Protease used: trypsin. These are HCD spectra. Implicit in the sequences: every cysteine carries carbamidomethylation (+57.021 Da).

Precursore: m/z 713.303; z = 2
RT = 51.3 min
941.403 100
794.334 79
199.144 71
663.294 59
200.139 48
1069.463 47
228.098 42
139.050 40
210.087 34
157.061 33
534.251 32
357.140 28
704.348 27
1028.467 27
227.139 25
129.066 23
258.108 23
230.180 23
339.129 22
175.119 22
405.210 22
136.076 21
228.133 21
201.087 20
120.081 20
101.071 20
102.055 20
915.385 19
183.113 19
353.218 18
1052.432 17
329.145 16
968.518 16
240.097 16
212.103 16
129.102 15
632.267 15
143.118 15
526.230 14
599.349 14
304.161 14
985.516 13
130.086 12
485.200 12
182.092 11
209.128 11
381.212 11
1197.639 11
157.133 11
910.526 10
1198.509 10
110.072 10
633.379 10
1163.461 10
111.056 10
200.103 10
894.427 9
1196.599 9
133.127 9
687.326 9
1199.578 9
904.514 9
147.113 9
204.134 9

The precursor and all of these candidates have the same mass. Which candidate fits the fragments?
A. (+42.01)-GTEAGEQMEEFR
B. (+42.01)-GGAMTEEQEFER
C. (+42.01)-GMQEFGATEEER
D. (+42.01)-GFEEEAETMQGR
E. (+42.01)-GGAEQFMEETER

The peptide is (+42.01)-GGAEQFMEETER (E).

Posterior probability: 99%
Peak labels: 101.071 = imm(Q), 102.055 = imm(E), 120.081 = imm(F), 129.066 = a2, 139.050 = b2-18, 157.061 = b2, 175.119 = y1, 200.103 = a3, 201.087 = internal AE, 210.087 = b3-18, 228.098 = b3, 240.097 = internal EQ-18, 258.108 = internal EQ, 304.161 = y2, 329.145 = a4, 339.129 = b4-18, 357.140 = b4, 405.210 = y3, 485.200 = b5, 526.230 = y8-18^2, 534.251 = y4, 632.267 = b6, 663.294 = y5, 794.334 = y6, 941.403 = y7, 1052.432 = y8-17, 1069.463 = y8, 1198.509 = y9